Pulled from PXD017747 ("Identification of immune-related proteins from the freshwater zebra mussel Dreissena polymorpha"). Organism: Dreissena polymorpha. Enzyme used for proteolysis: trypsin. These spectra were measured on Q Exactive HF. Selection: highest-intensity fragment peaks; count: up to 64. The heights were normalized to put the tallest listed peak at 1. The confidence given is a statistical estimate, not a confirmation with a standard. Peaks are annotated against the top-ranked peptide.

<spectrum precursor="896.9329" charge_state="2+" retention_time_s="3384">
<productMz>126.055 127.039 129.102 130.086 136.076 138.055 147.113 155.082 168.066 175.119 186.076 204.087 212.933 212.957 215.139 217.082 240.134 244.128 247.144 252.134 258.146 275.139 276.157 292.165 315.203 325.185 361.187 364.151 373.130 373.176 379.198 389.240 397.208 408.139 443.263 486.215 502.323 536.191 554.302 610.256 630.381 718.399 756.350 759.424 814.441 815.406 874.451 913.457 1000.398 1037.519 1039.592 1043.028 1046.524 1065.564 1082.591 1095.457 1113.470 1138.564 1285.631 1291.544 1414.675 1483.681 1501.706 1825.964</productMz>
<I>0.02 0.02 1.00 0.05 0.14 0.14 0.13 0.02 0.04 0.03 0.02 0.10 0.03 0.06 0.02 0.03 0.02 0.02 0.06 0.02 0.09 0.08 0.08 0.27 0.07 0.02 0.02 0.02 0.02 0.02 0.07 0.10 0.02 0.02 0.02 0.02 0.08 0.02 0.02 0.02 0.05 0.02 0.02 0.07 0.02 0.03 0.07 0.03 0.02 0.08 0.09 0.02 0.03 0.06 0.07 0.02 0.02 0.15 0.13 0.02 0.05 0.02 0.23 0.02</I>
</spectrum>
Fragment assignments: 129.102 is y1-H2O, 130.086 is y1-NH3, 136.076 is immonium Y, 147.113 is y1, 217.082 is int SE, 258.146 is y2-H2O, 275.139 is b2-NH3, 276.157 is y2, 292.165 is b2, 361.187 is b3-H2O, 364.151 is int SEF, 379.198 is b3, 389.240 is y3, 408.139 is int YDE, 502.323 is y4, 630.381 is y5, 756.350 is b6, 759.424 is y6, 815.406 is y13²⁺, 874.451 is y7, 1037.519 is y8, 1138.564 is y9, 1285.631 is y10, 1291.544 is b10, 1414.675 is y11, 1501.706 is y12
Shortlist:
* YKSEFTYDEQLLEK (prob. 99%)
Elemental formula: C82H121N17O28
Theoretical neutral mass: 1791.8567 Da
Mass error: -3.0 ppm
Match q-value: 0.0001
Measured neutral mass: 1791.851 Da
Residues the ladder does not order: none